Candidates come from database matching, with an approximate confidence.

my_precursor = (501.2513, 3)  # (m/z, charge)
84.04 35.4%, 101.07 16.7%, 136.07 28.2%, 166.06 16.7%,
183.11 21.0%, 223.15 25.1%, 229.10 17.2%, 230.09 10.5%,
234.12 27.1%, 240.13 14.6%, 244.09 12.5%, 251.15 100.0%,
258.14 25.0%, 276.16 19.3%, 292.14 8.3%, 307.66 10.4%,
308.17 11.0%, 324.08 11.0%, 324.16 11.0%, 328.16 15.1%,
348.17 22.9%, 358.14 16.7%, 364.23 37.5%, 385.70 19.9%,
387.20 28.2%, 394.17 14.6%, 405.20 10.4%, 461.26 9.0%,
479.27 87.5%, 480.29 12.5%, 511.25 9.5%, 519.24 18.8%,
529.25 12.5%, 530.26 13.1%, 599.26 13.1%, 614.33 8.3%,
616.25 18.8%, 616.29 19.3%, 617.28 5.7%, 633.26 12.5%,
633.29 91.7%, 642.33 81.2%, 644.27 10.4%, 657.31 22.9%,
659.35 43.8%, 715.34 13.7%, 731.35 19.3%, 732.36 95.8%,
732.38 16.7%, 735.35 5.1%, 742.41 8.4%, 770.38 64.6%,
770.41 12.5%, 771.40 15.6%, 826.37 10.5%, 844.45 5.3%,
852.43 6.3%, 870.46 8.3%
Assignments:
276.16 → y2
405.20 → y3
519.24 → y4
633.29 → y5
732.36 → y6
251.15 → b2
364.23 → b3
479.27 → b4
240.13 → b4^2
642.33 → b5
770.38 → b6
385.70 → b6^2
258.14 → y2-H2O
387.20 → y3-H2O
616.25 → y5-NH3
715.34 → y6-NH3
617.28 → y10-H2O^2
461.26 → b4-H2O
852.43 → b7-NH3
223.15 → a2
614.33 → a5
244.09 → internal NE
328.16 → internal VNN
358.14 → internal NNE
529.25 → internal HIDY
84.04 → imm E-H2O
101.07 → imm Q
771.40 → b6 isotope
Possible sequences:
1. IHIDYQVNNEEK	0.99
PTMs: none
Monoisotopic mass: 1500.7209 Da
Bond coverage: 9 of 11
Neutral mass: 1500.732 Da
Order taken from the database: I1-H2, E11-K12

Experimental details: The sample was prepared from Schistosoma haematobium. First in-depth proteomic characterisation of Schistosoma haematobium extracts that interact with the host: adult excretory/secretory products, adult tegument, egg excretory/secretory products and soluble egg antigens. Adult ES, tegument and egg ES were fractionated by OFFGEL electrophoresis into 24 fractions per replicate, while soluble egg antigen samples were digested in solution; numbers of replicates differ between extracts. Sample details: run type: fraction series; strain: Egyptian strain; extract: OFFGEL fraction, trypsin digest; fraction: 5. enzyme=trypsin. Mass spectrometer: TripleTOF 5600.